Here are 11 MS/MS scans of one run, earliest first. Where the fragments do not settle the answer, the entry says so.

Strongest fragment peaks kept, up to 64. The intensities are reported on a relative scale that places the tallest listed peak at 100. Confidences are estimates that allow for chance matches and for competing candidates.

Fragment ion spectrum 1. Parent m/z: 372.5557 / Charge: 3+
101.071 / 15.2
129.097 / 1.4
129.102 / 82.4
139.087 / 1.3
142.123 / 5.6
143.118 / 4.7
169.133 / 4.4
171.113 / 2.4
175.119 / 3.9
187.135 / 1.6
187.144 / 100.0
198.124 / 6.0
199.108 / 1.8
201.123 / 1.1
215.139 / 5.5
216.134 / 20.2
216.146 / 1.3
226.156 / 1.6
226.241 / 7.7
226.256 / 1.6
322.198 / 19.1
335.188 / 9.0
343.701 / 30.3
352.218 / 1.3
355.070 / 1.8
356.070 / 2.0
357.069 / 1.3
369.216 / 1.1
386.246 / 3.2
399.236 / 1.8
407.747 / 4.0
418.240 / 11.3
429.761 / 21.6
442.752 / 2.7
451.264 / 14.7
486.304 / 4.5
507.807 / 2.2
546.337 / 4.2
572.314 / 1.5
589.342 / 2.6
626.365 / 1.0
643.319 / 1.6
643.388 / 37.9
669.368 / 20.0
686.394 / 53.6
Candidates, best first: {"TISKPK(+43.01)GSVR": "low", "TISK(+43.01)PKGSVR": "very low"}
These differ only in where the modification sits.
Fragment annotation (top candidate):
y1	175.12
y4	418.24
y5	589.34
y6	686.39
y6²⁺	343.70
y7²⁺	407.75
y8²⁺	451.26
y9²⁺	507.81
b2	215.14
y5-NH3	572.31
y6-NH3	669.37
y6-NH3²⁺	335.19
y7-NH3²⁺	399.24
y8-NH3²⁺	442.75
b7-H2O²⁺	369.22
a2	187.14
internal SK-H2O	198.12
internal IS	201.12
internal SK	216.13
internal KP	226.16

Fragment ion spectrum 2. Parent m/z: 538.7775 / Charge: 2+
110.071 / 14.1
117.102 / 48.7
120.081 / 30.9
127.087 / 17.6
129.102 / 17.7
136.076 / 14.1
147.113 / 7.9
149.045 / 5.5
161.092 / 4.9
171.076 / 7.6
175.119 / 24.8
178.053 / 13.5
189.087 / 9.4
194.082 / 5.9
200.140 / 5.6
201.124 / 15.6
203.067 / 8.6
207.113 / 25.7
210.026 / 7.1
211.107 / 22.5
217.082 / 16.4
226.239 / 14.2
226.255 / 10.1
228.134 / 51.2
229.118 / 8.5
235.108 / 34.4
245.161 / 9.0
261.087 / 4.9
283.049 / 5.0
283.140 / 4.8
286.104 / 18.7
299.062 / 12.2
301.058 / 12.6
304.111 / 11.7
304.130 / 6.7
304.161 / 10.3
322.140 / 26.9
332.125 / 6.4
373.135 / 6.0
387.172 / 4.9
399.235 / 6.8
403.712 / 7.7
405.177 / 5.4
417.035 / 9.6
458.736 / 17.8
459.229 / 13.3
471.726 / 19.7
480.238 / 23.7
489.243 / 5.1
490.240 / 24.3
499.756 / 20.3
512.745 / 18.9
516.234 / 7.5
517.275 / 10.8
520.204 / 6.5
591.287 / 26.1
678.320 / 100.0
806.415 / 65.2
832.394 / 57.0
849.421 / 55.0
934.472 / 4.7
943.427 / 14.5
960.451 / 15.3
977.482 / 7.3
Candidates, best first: {"VQK(+43.01)STWER": "fairly high"}
Matched intensity: 39%
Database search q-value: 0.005
Fragment annotation:
y1	175.12
y2	304.16
y3	490.24
y4	591.29
y5	678.32
y6	849.42
y7	977.48
y7²⁺	489.24
b2	228.13
b3	399.24
y6-NH3	832.39
y7-NH3	960.45
y7-H2O²⁺	480.24
b2-NH3	211.11
a2	200.14

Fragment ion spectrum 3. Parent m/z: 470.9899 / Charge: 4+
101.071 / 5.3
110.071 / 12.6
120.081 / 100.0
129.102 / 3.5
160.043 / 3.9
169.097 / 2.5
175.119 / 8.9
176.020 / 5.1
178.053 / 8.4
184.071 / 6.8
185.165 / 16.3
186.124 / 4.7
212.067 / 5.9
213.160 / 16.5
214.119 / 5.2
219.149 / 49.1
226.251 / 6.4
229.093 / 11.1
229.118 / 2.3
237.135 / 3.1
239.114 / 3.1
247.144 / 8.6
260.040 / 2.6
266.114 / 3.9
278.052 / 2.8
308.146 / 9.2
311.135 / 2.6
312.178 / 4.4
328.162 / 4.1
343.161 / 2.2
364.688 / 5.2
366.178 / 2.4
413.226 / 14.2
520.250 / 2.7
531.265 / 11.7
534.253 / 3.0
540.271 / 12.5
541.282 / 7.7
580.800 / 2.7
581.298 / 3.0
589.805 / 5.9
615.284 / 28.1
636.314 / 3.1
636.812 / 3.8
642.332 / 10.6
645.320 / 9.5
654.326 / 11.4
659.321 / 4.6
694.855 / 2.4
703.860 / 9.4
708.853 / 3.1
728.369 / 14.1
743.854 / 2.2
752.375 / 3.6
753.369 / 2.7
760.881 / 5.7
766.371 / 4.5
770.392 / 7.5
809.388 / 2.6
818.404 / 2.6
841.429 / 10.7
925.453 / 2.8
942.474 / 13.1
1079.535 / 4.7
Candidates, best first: {"FVNNVEVHTAQTQTHR": "high"}
Matched intensity: 69%
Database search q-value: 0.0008
Fragment annotation:
y1	175.12
y2	312.18
y3	413.23
y4	541.28
y5	642.33
y6	770.39
y7	841.43
y8	942.47
y9	1079.54
y9²⁺	540.27
y10²⁺	589.81
y11²⁺	654.33
y12²⁺	703.86
y13²⁺	760.88
b2	247.14
y6-H2O	752.38
y6-NH3	753.37
y8-NH3	925.45
y9-H2O²⁺	531.27
y10-H2O²⁺	580.80
y11-H2O²⁺	645.32
y12-H2O²⁺	694.86
y14-NH3²⁺	809.39
a2	219.15
internal VN-CO	186.12
internal VN	214.12
internal NN	229.09
internal VE	229.12
internal VH	237.14
internal HT	239.11
internal VNN	328.16
internal NVE	343.16
internal EVH	366.18
imm(Q)	101.07
imm(H)	110.07
imm(F)	120.08
y10-H2O²⁺ iso1	581.30

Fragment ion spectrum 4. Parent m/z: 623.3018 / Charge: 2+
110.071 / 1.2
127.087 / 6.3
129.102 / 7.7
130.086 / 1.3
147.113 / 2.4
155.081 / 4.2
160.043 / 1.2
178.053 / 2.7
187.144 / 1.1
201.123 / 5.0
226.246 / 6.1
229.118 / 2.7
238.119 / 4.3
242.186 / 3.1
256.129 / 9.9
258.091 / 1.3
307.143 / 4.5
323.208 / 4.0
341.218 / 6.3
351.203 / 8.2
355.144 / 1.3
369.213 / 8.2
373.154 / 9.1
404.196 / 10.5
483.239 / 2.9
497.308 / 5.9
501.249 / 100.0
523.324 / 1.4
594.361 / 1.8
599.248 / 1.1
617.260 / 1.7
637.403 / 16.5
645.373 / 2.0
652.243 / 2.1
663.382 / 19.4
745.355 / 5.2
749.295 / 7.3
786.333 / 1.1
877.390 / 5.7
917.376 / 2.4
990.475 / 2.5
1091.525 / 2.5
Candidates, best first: {"GPTIKPC(+47.98)PPC(+57.02)K": "fairly high"}
Matched intensity: 73%
Fragment annotation:
y1	147.11
y2	307.14
y3	404.20
y4	501.25
y5	652.24
y6	749.30
y7	877.39
y8	990.48
y9	1091.53
b2	155.08
b3	256.13
b4	369.21
b5	497.31
b6	594.36
b7	745.36
y1-H2O	129.10
y1-NH3	130.09
y4-H2O	483.24
b3-H2O	238.12
b4-H2O	351.20
a2	127.09
a4	341.22
internal IK	242.19
internal PC(+57.02)	258.09
internal PPC(+57.02)	355.14

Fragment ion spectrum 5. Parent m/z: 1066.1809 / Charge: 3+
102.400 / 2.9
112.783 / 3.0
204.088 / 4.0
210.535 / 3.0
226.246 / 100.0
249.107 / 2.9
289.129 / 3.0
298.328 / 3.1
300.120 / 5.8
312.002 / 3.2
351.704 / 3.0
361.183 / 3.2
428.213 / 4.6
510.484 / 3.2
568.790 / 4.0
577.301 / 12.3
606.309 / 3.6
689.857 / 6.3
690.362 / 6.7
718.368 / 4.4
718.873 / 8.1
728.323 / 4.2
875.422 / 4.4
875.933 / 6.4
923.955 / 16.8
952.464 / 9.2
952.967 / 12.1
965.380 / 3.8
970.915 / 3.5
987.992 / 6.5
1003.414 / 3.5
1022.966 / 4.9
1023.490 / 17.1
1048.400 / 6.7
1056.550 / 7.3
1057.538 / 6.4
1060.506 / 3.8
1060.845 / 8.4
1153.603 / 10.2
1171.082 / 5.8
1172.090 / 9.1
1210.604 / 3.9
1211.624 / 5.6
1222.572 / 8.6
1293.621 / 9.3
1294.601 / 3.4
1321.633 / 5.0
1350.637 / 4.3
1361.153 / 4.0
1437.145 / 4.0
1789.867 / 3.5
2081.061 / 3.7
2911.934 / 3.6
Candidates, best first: {"GAP(+15.99)GEKGEGGPP(+15.99)GVAGPP(+15.99)GGSGPAGPP(+15.99)GP(+15.99)QGVKGER": "very low"}
Fragment annotation:
y3	361.18
y10	1056.55
y11	1153.60
y11²⁺	577.30
y12	1210.60
y14²⁺	689.86
y15²⁺	718.37
y19²⁺	875.42
y20²⁺	923.96
y21²⁺	952.46
y22²⁺	987.99
y26²⁺	1171.08
y34³⁺	1023.49
b14	1222.57
b15	1293.62
b16	1350.64
y11-NH3²⁺	568.79
precursor-NH3³⁺	1060.51
internal P(+15.99)GE	300.12
internal P(+15.99)GEK	428.21
y14²⁺ iso1	690.36
y21²⁺ iso1	952.97
precursor-NH3³⁺ iso1	1060.85

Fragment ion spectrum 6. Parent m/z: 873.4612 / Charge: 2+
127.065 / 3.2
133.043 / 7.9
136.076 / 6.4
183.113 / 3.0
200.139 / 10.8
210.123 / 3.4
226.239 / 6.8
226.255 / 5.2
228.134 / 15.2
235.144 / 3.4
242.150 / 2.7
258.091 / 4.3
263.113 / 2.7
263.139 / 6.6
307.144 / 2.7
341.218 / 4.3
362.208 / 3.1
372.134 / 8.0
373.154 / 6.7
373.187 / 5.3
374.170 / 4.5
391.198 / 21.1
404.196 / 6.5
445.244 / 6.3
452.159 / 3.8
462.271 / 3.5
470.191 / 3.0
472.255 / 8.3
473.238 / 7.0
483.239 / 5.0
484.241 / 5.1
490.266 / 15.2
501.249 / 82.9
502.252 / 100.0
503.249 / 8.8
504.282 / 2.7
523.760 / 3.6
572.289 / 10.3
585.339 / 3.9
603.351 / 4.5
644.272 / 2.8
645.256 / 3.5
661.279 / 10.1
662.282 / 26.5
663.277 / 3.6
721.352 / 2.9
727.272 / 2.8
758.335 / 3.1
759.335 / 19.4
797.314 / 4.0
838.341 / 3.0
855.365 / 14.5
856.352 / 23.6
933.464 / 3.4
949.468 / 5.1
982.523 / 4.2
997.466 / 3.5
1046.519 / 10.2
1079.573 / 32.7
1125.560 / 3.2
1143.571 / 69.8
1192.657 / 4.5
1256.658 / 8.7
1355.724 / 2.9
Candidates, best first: {"QVYVLPPPAEEM(+15.99)TKK": "medium", "QVYVLPPP(+15.99)AEEMTKK": "very low"}
These differ only in where the modification sits.
Fragment annotation (top candidate):
y8	949.47
y9	1046.52
y9²⁺	523.76
y10	1143.57
y10²⁺	572.29
y11	1256.66
y12	1355.72
b2	228.13
b3	391.20
b4	490.27
b5	603.35
y9-CH4SO	982.52
y10-CH4SO	1079.57
y10-H2O	1125.56
y11-CH4SO	1192.66
b2-H2O	210.12
b3-H2O	373.19
b3-NH3	374.17
b4-H2O	472.26
b4-NH3	473.24
b5-H2O	585.34
a2	200.14
a4	462.27
internal VYV	362.21
imm(Y)	136.08

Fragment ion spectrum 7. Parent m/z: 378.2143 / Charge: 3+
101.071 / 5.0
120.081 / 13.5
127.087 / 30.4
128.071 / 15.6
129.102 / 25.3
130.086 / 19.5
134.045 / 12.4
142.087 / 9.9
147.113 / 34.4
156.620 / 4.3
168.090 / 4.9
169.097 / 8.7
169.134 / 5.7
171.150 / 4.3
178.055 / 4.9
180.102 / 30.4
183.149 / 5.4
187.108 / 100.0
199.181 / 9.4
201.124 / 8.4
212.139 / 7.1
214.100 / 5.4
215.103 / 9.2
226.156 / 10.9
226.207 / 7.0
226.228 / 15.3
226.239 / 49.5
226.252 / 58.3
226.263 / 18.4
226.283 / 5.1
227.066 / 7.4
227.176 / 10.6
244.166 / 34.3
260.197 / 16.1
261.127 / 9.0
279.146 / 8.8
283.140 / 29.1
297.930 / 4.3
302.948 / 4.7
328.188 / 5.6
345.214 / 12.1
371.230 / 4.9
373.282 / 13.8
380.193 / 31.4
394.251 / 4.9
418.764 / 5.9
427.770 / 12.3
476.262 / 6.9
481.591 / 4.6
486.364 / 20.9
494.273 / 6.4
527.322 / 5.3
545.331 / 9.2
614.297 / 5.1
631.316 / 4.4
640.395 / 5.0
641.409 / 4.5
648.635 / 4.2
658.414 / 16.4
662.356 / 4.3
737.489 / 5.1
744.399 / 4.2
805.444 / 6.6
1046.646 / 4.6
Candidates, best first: {"DVLM(+15.99)ISLTPK": "high"}
Matched intensity: 33%
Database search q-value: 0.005
Fragment annotation:
y1	147.11
y2	244.17
y3	345.21
y5	545.33
y6	658.41
y7	805.44
b2	215.10
b3	328.19
y1-H2O	129.10
y1-NH3	130.09
y2-H2O	226.16
y5-H2O	527.32
a2	187.11

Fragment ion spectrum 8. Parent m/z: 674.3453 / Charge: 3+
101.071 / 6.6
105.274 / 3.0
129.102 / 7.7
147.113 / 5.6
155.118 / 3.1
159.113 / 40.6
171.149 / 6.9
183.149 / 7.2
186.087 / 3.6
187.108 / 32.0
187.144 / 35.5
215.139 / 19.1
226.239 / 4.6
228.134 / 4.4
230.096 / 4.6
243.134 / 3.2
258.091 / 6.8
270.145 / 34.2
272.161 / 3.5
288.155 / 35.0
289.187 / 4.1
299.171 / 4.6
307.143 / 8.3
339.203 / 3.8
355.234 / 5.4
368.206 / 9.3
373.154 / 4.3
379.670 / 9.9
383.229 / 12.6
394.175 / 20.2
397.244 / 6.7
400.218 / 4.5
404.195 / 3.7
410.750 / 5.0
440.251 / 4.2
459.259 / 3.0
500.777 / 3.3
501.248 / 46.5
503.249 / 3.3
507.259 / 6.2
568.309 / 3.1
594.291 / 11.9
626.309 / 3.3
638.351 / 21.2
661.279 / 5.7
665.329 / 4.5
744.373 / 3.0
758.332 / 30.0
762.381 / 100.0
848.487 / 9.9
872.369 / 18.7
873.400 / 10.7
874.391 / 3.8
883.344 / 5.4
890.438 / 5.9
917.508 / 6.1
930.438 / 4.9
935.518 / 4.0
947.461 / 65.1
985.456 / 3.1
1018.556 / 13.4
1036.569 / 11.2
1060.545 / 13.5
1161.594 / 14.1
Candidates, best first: {"(+26.02)-KLEPSGPISTINPC(+57.02)PPC(+57.02)K": "medium"}
Fragment annotation:
y1	147.11
y2	307.14
y3	404.20
y4	501.25
y5	661.28
y6	758.33
y6²⁺	379.67
y7	872.37
y8	985.46
b1	155.12
b3	397.24
b6	638.35
b7²⁺	368.21
b8	848.49
b9	935.52
b10	1036.57
y1-H2O	129.10
b9-H2O	917.51
b9-H2O²⁺	459.26
b10-H2O	1018.56

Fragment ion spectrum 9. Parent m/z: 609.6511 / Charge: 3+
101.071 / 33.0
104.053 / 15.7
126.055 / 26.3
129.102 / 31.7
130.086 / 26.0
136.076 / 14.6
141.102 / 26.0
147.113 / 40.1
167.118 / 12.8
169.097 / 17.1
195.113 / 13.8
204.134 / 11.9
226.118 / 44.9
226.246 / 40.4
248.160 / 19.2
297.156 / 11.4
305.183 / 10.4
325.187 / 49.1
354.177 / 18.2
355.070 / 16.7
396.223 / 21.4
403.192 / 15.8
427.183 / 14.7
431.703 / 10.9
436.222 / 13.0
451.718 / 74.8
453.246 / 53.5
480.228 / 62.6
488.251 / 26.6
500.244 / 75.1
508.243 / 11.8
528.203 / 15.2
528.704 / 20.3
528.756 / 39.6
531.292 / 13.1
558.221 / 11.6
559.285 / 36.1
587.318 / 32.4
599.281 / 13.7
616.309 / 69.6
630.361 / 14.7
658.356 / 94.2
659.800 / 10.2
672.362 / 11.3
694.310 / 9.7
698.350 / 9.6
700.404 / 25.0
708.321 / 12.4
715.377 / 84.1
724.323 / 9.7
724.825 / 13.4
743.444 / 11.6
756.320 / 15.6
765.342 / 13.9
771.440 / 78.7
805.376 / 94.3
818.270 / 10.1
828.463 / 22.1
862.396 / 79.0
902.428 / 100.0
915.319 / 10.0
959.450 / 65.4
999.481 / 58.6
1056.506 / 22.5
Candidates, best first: {"(+57.02)-APQVYVLPPPAEEMTK": "low"}
Fragment annotation:
y1	147.11
y2	248.16
y4	508.24
y6	708.32
y7	805.38
y7²⁺	403.19
y8	902.43
y8²⁺	451.72
y9	999.48
y9²⁺	500.24
b2	226.12
b3	354.18
b4	453.25
b5	616.31
b6	715.38
b7	828.46
y1-H2O	129.10
y1-NH3	130.09
b4-NH3	436.22
b5-NH3	599.28
b6-NH3	698.35
a1	101.07
internal PA-CO	141.10
internal PP-CO	167.12
internal PA	169.10
internal PP	195.11
internal PQV	325.19
internal PAEE	427.18
internal PQVY	488.25
internal PAEEM	558.22
internal PQVYV	587.32
internal PQVYVL	700.40
imm(M)	104.05
imm(Y)	136.08

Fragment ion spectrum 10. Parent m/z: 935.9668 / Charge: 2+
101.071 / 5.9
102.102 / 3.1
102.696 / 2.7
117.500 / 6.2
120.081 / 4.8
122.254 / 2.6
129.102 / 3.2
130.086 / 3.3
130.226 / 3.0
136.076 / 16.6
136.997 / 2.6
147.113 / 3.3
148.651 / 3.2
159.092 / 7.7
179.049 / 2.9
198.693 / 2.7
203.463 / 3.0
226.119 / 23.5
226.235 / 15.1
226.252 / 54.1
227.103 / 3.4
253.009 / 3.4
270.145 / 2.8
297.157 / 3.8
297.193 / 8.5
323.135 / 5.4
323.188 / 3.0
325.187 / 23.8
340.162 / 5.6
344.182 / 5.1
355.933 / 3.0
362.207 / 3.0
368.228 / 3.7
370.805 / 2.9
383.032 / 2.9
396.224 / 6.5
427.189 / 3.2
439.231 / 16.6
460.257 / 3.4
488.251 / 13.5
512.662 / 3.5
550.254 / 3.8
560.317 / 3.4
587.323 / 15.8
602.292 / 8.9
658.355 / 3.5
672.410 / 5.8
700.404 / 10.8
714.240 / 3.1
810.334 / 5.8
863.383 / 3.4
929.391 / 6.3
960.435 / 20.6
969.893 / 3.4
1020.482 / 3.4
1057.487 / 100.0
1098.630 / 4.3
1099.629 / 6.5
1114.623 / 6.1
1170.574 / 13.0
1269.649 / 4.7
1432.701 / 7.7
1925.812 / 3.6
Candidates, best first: {"(+43.01)-APQVYVLPPPEEEMTK": "fairly high"}
Matched intensity: 53%
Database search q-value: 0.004
Fragment annotation:
y1	147.11
y7	863.38
y8	960.44
y9	1057.49
y10	1170.57
y11	1269.65
y12	1432.70
b3	340.16
b4	439.23
b5	602.29
y1-H2O	129.10
y1-NH3	130.09
b3-NH3	323.14
internal PQV	325.19
internal VYV	362.21
internal PQVY	488.25
internal PPPEE	550.25
internal PQVYV	587.32
internal PQVYVL	700.40
imm(Q)	101.07
imm(Y)	136.08

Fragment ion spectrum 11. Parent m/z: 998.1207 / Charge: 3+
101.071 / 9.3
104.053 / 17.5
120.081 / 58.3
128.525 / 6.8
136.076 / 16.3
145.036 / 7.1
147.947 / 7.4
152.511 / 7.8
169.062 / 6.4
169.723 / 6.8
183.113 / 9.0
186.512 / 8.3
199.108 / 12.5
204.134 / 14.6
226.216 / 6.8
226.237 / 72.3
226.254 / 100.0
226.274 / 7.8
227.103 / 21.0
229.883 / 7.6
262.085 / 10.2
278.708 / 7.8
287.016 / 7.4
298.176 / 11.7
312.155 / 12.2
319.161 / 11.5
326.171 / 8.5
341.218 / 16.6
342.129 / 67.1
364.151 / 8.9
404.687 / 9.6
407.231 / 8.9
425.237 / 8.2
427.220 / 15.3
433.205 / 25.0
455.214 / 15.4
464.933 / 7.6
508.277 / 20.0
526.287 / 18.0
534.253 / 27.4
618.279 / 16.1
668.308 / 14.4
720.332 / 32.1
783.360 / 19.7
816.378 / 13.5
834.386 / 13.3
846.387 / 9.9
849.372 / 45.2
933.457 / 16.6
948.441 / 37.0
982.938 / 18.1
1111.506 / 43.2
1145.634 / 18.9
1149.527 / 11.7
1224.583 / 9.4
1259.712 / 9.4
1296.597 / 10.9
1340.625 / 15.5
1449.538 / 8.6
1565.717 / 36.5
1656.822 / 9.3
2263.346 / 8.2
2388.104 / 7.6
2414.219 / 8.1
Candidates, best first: {"QVTLTC(+57.02)MVTDFMPEDIYVEWTNN(+0.98)GK": "high"}
Matched intensity: 57%
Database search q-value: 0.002
Fragment annotation:
y2	204.13
y3	319.16
y4	433.21
y5	534.25
y6	720.33
y7	849.37
y8	948.44
y9	1111.51
y10	1224.58
y13	1565.72
y13²⁺	783.36
b7	834.39
b8	933.46
b10	1149.53
b11	1296.60
b3-NH3	312.16
b4-NH3	425.24
b5-NH3	526.29
b7-H2O	816.38
a1	101.07
internal PE-CO	199.11
internal PE	227.10
internal TC(+57.02)	262.09
internal PED	342.13
internal TDF	364.15
internal PEDI	455.21
internal PEDIY	618.28
imm(M)	104.05
imm(F)	120.08
imm(Y)	136.08

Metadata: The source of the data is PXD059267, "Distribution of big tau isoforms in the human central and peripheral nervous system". Derived from Homo sapiens. The study maps the distribution of big tau, a longer tau isoform containing exon 4a-long of MAPT, across human central and peripheral nervous tissues by mass spectrometry. These runs analyse tryptic digests of human spinal cord, sciatic nerve and brain tissue to confirm the big tau sequence. Proteolysis was carried out with trypsin. Instrument used: Orbitrap Exploris 480. Fragmentation used: HCD.